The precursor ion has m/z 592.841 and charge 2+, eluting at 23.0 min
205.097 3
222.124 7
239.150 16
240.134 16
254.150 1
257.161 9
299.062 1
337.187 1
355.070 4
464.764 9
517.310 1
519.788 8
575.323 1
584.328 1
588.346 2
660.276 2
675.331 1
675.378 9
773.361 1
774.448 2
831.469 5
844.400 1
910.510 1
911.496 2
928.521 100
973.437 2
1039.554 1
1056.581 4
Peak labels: 517.31 = y4, 588.35 = y5 +A, 675.38 = y6 +S, 774.45 = y7 +V, 831.47 = y8 +G, 928.52 = y9 +P, 464.76 = y9++, 1056.58 = y10 +Q, 257.16 = b2 +KQ, 910.51 = y9-H2O, 911.50 = y9-NH3, 1039.55 = y10-NH3, 519.79 = y10-H2O++, 239.15 = b2-H2O, 240.13 = b2-NH3, 337.19 = b3-NH3, 584.33 = p-NH3++, 254.15 = int(PGV)
Rank 1: KQPGVSAQTIR
Reliability: almost certain
Not ruled out: none found
Backbone bonds with an ion: 7 of 10
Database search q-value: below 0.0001
Protein: tRNA-splicing endonuclease subunit sen54-like protein (CTHT_0005240, G0RY34)
Neutral mass: 1183.667 Da

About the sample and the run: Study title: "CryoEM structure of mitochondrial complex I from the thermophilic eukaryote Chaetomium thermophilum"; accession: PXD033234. Biological source: Thermochaetoides thermophila. The sample: material: purified mitochondrial complex I. The proteins underwent trypsin digestion. The peptide ions were fragmented by HCD; the mass spectrometer was Orbitrap Fusion Lumos.